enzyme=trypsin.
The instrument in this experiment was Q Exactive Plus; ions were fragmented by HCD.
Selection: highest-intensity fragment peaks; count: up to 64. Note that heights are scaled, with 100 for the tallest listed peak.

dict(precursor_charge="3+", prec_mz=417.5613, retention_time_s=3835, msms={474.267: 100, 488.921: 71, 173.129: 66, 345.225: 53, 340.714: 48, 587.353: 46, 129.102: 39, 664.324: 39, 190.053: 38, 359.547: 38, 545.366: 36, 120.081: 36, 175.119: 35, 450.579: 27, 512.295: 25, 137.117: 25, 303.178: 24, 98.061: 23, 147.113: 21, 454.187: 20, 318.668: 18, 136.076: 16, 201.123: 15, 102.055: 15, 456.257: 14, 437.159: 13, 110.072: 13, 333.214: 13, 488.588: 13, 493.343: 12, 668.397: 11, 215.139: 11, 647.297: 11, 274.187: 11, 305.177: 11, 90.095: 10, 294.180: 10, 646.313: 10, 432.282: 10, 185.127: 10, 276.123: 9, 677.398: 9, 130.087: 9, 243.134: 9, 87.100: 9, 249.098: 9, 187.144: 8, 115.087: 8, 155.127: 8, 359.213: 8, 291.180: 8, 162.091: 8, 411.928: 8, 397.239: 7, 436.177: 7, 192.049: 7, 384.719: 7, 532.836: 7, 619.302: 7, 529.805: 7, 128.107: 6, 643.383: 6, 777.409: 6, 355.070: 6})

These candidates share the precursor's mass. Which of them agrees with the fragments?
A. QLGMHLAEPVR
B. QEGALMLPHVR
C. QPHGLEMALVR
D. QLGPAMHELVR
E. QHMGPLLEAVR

Final answer: E, QHMGPLLEAVR.

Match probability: 99%
Peak labels: 102.055 (E immonium); 110.072 (H immonium); 175.119 (y1); 249.098 (b2-NH3); 274.187 (y2); 276.123 (b5++); 294.180 (y5++); 345.225 (y3); 436.177 (b4-H2O); 437.159 (b4-NH3); 454.187 (b4); 456.257 (y4-H2O); 474.267 (y4); 587.353 (y5); 646.313 (b6-H2O); 647.297 (b6-NH3); 664.324 (b6); 777.409 (b7)